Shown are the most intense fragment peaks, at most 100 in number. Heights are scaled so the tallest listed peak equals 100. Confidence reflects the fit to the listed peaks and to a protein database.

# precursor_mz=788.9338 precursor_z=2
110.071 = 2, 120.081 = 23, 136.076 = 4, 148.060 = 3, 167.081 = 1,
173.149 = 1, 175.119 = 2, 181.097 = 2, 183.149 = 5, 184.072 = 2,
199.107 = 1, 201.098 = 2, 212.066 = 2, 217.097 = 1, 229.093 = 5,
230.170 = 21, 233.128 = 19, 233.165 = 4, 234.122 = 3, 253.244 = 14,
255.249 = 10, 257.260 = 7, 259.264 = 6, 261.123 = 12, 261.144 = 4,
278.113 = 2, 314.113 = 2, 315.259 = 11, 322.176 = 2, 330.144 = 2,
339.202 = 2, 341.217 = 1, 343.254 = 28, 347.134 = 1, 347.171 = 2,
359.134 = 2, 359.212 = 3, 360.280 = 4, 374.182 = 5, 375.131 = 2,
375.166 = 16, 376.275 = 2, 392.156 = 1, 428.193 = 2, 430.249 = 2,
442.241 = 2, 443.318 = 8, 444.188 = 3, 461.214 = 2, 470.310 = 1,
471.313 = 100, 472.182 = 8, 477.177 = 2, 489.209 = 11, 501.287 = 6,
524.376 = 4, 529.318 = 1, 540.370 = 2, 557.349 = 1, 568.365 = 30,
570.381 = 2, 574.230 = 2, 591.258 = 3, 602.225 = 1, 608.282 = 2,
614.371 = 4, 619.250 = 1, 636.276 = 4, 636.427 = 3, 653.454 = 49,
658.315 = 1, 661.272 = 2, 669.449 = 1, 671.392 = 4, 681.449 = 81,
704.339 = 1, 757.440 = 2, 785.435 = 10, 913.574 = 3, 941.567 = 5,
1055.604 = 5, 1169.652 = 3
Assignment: (+229.16)-LQPIPYNNFIE
Estimated confidence: 0.99
Mods: a TMT 6/10/11-plex tag on the N-terminus; Chemical formula: C72[13C]4H114N15[15N]O20; Theoretical neutral mass: 1575.8500 Da; Error: +1.9 ppm; Bond coverage: 9 of 10; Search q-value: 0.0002; Protein match: Cytochrome P450 71A1 (KIW84_053466, A0A9D4WSV0); Residues: 432-442; Protein's organism: Pisum sativum; Measured neutral mass: 1575.853 Da
Peak labels:
- 148.060: y1
- 261.144: y2
- 343.254: b1
- 471.313: b2
- 568.365: b3
- 681.449: b4
- 941.567: b6
- 1055.604: b7
- 1169.652: b8
- 315.259: a1
- 443.318: a2
- 540.370: a3
- 653.454: a4
- 913.574: a6
- 201.098: internal-NN-28
- 229.093: internal-NN
- 233.128: internal-PY-28
- 261.123: internal-PY
- 278.113: internal-YN
- 339.202: internal-QPI
- 375.166: internal-PYN
- 392.156: internal-YNN
- 489.209: internal-PYNN
- 636.276: internal-PYNNF
- 120.081: Imm-F
- 136.076: Imm-Y
- 230.170: intact tag

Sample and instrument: This sample is of Lathyrus oleraceus subsp. oleraceus origin. Digestion: trypsin. Acquisition was done on Q Exactive.